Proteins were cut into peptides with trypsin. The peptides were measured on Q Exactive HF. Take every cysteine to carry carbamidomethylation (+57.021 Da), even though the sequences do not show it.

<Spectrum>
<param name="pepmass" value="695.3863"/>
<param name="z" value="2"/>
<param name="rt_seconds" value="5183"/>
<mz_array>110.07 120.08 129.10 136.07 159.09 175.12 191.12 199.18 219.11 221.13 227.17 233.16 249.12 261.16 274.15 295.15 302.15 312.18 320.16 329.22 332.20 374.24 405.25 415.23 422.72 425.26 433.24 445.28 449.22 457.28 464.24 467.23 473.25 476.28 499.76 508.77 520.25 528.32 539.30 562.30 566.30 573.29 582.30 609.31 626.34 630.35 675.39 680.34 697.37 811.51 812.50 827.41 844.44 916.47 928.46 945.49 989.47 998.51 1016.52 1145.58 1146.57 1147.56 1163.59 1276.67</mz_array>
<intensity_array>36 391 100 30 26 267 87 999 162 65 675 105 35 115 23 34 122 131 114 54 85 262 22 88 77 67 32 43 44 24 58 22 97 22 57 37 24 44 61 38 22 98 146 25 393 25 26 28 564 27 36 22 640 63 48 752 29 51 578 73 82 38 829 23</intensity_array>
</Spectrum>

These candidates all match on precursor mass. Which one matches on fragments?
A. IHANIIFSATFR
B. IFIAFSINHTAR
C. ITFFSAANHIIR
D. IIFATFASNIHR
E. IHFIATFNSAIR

Candidate D. The b and y ions that match come to 2 for A, 9 for B, 3 for C, 18 for D and 2 for E.

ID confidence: 0.99
Peak annotations: 175.12: y1+; 312.18: y2+; 425.26: y3+; 539.30: y4+; 626.34: y5+; 697.37: y6+; 844.44: y7+; 422.72: y7++; 945.49: y8+; 473.25: y8++; 1016.52: y9+; 508.77: y9++; 1163.59: y10+; 582.30: y10++; 1276.67: y11+; 227.17: b2+; 374.24: b3+; 445.28: b4+; 295.15: y2-NH3+; 609.31: y5-NH3+; 680.34: y6-NH3+; 827.41: y7-NH3+; 928.46: y8-NH3+; 464.24: y8-H2O++; 998.51: y9-H2O+; 499.76: y9-H2O++; 1145.58: y10-H2O+; 1146.57: y10-NH3+; 573.29: y10-H2O++; 528.32: b5-H2O+; 675.39: b6-H2O+; 199.18: a2+; 191.12: int FA-CO; 219.11: int FA; 221.13: int TF-CO; 233.16: int IF-CO; 249.12: int TF; 261.16: int IF; 302.15: int FAT-H2O; 320.16: int FAT; 332.20: int IFA; 433.24: int IFAT; 467.23: int FATF; 110.07: H immonium; 120.08: F immonium